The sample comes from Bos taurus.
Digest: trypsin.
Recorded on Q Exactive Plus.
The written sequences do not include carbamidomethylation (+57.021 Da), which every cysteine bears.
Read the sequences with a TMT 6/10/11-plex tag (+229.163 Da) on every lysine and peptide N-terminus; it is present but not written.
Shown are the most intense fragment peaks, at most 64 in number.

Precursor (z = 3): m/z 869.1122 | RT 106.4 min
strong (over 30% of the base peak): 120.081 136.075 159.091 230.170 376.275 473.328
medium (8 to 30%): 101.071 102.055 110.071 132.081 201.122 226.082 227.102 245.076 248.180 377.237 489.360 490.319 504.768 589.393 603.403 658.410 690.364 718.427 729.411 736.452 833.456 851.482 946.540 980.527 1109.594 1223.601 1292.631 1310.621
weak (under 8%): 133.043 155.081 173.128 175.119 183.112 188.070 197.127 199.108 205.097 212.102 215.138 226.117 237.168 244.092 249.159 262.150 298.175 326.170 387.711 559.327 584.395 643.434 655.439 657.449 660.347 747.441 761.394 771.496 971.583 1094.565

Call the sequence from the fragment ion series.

Precursor m/z 869.1122 at 3+ works out to 2604.315 Da neutral mass.

y-ion ladder, read starting at the C-terminus, from H2O plus a proton (19.018):
y1 376.275: +357.257 = K(+229.16)
y2 489.360: +113.085 = L/I
y3 603.403: +114.043 = N
y4 718.427: +115.024 = D
y5 833.456: +115.029 = D
y6 946.540: +113.084 = L/I
y7 1109.594: +163.054 = Y
Step from the final y ion to the whole peptide (MH+): 1495.73 = an unread stretch

From the N-terminus, the b series, with one proton (1.007) as its origin:
b1 377.237: +376.230 = F with the terminal +229.16
b2 490.319: +113.082 = L/I
b3 589.393: +99.074 = V
b4 736.452: +147.059 = F
b5 851.482: +115.030 = D
b6 980.527: +129.045 = E
b7 1094.565: +114.038 = N
b8 1223.601: +129.036 = E
b9 1310.621: +87.020 = S

The complement of y 1109.594 lies 186.11 from b 1310.621: W

FLVFDENESWYLDDNIK is the matched peptide, and its calculated mass is 2604.315 Da. Caveat: nothing in these steps tells L from I.

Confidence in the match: near certain, 99%
What each peak is: 102.055 [Imm-E], 120.081 [Imm-F], 136.075 [Imm-Y], 159.091 [Imm-W], 226.082 [internal EN-H2O], 230.170 [cleaved tag], 244.092 [internal EN], 245.076 [internal DE], 376.275 [y1], 377.237 [b1], 489.360 [y2], 490.319 [b2], 589.393 [b3], 603.403 [y3], 718.427 [y4], 736.452 [b4], 833.456 [y5], 851.482 [b5], 946.540 [y6], 980.527 [b6], 1094.565 [b7], 1109.594 [y7], 1223.601 [b8], 1292.631 [b9-H2O], 1310.621 [b9]